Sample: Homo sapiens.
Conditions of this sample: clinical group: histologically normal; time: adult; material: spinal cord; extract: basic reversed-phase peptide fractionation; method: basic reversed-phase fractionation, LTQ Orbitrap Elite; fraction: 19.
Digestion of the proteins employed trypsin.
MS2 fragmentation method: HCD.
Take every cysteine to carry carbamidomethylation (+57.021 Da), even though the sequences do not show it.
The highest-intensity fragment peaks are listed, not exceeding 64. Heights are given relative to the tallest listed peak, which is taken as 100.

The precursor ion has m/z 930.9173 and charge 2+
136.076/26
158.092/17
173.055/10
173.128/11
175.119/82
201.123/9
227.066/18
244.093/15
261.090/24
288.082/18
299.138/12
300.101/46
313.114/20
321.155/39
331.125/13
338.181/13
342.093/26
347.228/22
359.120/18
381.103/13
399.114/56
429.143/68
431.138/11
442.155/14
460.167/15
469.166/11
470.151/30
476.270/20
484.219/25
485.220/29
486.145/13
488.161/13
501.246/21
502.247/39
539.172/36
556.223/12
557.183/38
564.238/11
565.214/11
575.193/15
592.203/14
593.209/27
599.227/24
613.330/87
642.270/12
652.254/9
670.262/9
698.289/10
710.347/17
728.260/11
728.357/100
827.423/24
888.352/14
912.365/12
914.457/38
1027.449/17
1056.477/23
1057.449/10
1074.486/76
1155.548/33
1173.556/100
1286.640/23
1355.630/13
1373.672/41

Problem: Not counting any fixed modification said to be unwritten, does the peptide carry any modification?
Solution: Yes, specifically deamidation on N12.

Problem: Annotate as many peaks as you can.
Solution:
173.055  DG internal
173.128  SI-CO internal
201.123  SI internal
227.066  b2-H2O
244.093  DGA internal
288.082  DDG internal
331.125  DGAS internal
342.093  b3-H2O
347.228  y3
359.120  DDGA internal
399.114  b4-H2O
460.167  a5
469.166  N[Deamidated]HES internal
470.151  b5-H2O
476.270  y4
488.161  b5
557.183  b6-H2O
575.193  b6
613.330  y5
670.262  b7-H2O
710.347  y6-H2O
728.357  y6
827.423  y7
914.457  y8
1056.477  y9-H2O
1074.486  y9
1155.548  y10-H2O
1173.556  y10
1286.640  y11
1373.672  y12

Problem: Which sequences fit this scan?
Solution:
  EDDGASIVCSVN[Deamidated]HESLK	very high, 99%

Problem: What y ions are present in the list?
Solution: y3, y4, y5, y6, y7, y8, y9, y10, y11 and y12.

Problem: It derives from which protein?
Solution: Cell adhesion molecule 3 (CADM3, Q8N126), residues 201 to 217.